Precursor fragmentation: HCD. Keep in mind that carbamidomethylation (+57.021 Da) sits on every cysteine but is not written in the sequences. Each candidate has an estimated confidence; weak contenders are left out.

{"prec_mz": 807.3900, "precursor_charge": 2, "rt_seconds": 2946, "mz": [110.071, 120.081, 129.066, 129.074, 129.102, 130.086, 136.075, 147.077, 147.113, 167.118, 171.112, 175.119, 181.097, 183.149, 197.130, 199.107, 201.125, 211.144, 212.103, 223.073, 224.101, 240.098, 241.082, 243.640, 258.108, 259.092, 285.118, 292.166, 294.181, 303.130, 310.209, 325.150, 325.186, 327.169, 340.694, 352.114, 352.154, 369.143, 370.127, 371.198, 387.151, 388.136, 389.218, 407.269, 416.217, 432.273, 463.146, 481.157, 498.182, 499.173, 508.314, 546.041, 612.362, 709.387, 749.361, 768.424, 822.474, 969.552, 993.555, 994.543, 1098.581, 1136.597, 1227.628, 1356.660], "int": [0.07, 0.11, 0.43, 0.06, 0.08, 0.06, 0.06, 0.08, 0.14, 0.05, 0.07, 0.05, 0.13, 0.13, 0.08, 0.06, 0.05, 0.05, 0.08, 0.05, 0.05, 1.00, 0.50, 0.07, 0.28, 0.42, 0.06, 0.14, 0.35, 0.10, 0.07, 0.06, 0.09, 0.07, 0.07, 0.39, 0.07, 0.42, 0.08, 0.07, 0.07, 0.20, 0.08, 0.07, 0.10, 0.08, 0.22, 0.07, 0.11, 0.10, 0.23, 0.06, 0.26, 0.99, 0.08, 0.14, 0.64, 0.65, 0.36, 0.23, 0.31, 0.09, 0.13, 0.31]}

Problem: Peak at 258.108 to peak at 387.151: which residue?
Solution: The residue mass of glutamate (E) is 129.043, which matches the gap of 129.043.

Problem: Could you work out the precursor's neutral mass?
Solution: 1612.765 Da, found by subtracting 1.00728 from the m/z and multiplying the difference by 2.

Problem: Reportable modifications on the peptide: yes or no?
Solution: Nope.

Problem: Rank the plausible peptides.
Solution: EQEEEFISNTLFK - almost certain, 99%

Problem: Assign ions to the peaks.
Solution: {"imm. F": 120.081, "y1-H2O": 129.102, "y1-NH3": 130.086, "y1": 147.113, "internal-IS": 201.125, "b2-H2O": 240.098, "b2-NH3": 241.082, "b2": 258.108, "internal-EE": 259.092, "internal-SNT-H2O": 285.118, "y2": 294.181, "internal-SNT": 303.130, "b3-H2O": 369.143, "b3-NH3": 370.127, "b3": 387.151, "internal-EEE": 388.136, "y3": 407.269, "internal-ISNT": 416.217, "b4-H2O": 498.182, "b4-NH3": 499.173, "y4": 508.314, "y6": 709.387, "y7": 822.474, "y8": 969.552, "y9": 1098.581, "y10": 1227.628, "y11": 1356.660}

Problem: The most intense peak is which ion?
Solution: The ion b2-H2O gives the peak at m/z 240.098; it corresponds to the first 2 residues (EQ), charge 1+ after loss of water.

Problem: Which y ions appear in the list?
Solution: y1, y2, y3, y4, y6, y7, y8, y9, y10 and y11.

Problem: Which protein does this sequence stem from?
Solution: Coiled-coil domain-containing protein 6 (CCDC6, Q16204), residues 106 to 118.

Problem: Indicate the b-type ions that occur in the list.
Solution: b2 and b3.